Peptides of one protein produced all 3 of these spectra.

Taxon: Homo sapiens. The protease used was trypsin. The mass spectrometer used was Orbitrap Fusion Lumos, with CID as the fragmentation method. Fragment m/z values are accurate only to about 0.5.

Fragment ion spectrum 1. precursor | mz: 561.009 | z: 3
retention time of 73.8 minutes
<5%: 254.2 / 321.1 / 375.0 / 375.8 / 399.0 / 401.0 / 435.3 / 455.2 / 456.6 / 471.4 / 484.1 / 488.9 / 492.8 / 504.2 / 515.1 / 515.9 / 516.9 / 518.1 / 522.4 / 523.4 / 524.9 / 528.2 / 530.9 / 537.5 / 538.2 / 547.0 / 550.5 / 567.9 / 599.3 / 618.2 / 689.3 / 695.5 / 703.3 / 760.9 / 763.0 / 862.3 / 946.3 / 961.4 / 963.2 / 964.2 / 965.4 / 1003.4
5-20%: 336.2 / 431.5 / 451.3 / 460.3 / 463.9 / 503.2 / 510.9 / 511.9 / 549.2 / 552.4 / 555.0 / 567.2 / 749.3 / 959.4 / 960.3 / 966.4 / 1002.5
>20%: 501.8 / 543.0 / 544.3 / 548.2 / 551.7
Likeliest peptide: (tmtpro)-ASSQALGTIPK(tmtpro)
P(correct): 98%
Interpreted peaks:
m/z 548.2: y2 +PK(tmtpro)
m/z 749.3: b5
m/z 862.3: b6 +L
m/z 431.5: b6²⁺
m/z 510.9: b8²⁺ +GT
m/z 1002.5: b8-H2O
m/z 501.8: b8-H2O²⁺
m/z 555.0: precursor-H2O³⁺
m/z 549.2: y2+i

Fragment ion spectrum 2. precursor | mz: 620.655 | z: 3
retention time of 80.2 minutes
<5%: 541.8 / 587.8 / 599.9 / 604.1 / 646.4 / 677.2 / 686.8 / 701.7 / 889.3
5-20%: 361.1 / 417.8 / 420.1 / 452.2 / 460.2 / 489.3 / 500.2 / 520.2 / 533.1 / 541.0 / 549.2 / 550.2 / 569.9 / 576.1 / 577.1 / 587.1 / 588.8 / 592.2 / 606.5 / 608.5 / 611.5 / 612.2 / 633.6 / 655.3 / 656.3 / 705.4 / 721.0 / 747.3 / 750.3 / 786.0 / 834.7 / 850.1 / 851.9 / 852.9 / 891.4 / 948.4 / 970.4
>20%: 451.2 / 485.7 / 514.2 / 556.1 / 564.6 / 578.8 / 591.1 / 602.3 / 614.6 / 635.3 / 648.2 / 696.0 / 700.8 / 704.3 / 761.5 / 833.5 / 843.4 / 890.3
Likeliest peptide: (tmtpro)-DEVLEHELMVADR
P(correct): 99%
Interpreted peaks:
m/z 361.1: y3 +ADR
m/z 460.2: y4 +V
m/z 591.1: y5 +M
m/z 704.3: y6 +L
m/z 833.5: y7 +E
m/z 970.4: y8 +H
m/z 485.7: y8²⁺
m/z 656.3: y11²⁺ +VLE
m/z 721.0: y12²⁺ +E
m/z 420.1: b1 +(tmtpro)-D
m/z 549.2: b2 +E
m/z 648.2: b3 +V
m/z 761.5: b4 +L
m/z 890.3: b5 +E
m/z 514.2: b6²⁺ +H
m/z 578.8: b7²⁺ +E
m/z 635.3: b8²⁺ +L
m/z 700.8: b9²⁺ +M
m/z 750.3: b10²⁺ +V
m/z 786.0: b11²⁺ +A
m/z 843.4: b12²⁺ +D
m/z 592.2: y5+i
m/z 705.4: y6+i
m/z 891.4: b5+i

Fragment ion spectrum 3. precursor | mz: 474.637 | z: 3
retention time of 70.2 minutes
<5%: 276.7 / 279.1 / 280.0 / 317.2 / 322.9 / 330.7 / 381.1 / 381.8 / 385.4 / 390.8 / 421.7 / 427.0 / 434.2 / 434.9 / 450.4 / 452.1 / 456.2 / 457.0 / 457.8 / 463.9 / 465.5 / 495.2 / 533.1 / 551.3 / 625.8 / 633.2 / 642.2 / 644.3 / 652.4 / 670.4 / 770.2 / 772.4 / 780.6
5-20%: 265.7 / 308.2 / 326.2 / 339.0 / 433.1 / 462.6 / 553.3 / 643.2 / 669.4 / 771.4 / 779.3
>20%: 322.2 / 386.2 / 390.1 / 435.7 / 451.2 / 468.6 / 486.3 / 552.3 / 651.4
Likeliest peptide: (tmtpro)-QPLQVTK(tmtpro)
P(correct): 99%
Interpreted peaks:
m/z 451.2: y1 +K(tmtpro)
m/z 552.3: y2 +T
m/z 276.7: y2²⁺
m/z 651.4: y3 +V
m/z 326.2: y3²⁺
m/z 779.3: y4 +Q
m/z 390.1: y4²⁺
m/z 495.2: y6²⁺ +PL
m/z 433.1: b1 +(tmtpro)-Q
m/z 265.7: b2²⁺ +P
m/z 643.2: b3 +L
m/z 322.2: b3²⁺
m/z 771.4: b4 +Q
m/z 386.2: b4²⁺
m/z 435.7: b5²⁺ +V
m/z 486.3: b6²⁺ +T
m/z 468.6: precursor-H2O³⁺
m/z 434.2: b1+i
m/z 452.1: y1+i
m/z 553.3: y2+i
m/z 644.3: b3+i
m/z 652.4: y3+i
m/z 772.4: b4+i

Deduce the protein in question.
Microspherule protein 1 (MCRS1, Q96EZ8).

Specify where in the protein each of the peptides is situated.
ASSQALGTIPK (34-44), QPLQVTK (124-130), DEVLEHELMVADR (298-310).

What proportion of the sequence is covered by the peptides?
Sequence coverage is 7% (31 of 462 residues).